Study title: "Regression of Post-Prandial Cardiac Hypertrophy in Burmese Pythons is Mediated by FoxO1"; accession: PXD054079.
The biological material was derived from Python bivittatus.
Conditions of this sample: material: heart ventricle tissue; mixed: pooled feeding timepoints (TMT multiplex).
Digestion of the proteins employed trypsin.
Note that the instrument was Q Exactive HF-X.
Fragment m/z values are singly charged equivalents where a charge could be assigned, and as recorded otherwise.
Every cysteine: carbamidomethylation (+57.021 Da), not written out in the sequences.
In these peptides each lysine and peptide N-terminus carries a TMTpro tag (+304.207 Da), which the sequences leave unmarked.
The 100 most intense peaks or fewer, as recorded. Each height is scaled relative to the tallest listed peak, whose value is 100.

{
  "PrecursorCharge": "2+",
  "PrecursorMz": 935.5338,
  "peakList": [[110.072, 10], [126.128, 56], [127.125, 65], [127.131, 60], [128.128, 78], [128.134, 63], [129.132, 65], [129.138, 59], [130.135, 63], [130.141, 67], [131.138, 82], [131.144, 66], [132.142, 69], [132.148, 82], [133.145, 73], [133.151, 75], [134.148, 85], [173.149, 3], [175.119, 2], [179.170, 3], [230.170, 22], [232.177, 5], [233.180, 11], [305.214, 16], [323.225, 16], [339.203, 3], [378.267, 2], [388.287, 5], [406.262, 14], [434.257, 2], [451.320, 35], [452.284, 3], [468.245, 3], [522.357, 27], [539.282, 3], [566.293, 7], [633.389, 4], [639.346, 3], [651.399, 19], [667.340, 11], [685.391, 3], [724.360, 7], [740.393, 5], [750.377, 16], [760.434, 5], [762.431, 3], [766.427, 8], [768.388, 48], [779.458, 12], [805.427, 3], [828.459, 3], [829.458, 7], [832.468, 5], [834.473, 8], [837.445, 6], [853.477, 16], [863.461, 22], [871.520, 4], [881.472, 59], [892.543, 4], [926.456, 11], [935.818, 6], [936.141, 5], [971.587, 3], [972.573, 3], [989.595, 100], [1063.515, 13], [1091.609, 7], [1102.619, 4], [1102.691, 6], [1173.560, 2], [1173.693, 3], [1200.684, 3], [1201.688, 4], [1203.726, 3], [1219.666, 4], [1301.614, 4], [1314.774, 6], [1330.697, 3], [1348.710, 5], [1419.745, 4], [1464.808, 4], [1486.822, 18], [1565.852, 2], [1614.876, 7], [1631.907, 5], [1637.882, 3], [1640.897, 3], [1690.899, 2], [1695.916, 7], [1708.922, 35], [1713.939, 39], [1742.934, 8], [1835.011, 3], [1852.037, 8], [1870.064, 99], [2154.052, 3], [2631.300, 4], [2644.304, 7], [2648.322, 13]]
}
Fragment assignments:
  451.32 y1
  522.36 y2
  651.40 y3
  779.46 y4
  892.54 y5
  989.60 y6
  1203.73 y8
  1464.81 y10
  406.26 b1
  566.29 b2
  667.34 b3
  768.39 b4
  881.47 b5
  1091.61 b7
  1219.67 b8
  1348.71 b9
  1419.75 b10
  633.39 y3-18
  762.43 y4-17
  971.59 y6-18
  972.57 y6-17
  750.38 b4-18
  863.46 b5-18
  1330.70 b9-18
  378.27 a1
  639.35 a3
  740.39 a4
  853.48 a5
  1870.06 precursor
  339.20 internal PLQ
  452.28 internal IPLQ
  468.25 internal PLQE
  539.28 internal PLQEA
  305.21 tag ion
  126.13 tag reporter
  127.13 tag reporter
  127.13 tag reporter
  128.13 tag reporter
  128.13 tag reporter
  129.13 tag reporter
  129.14 tag reporter
  130.14 tag reporter
  130.14 tag reporter
  131.14 tag reporter
  131.14 tag reporter
  132.14 tag reporter
  132.15 tag reporter
  133.15 tag reporter
  133.15 tag reporter
  134.15 tag reporter
Ranked matches:
* TCTTIPLQEAK, probability 0.99
Modifications: only the fixed ones | Molecular formula: C69[13C]14H142N16[15N]4O25S | Matched intensity: 82% | Cleavages seen: 10 of 10 | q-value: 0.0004 | Neutral mass: 1869.053 Da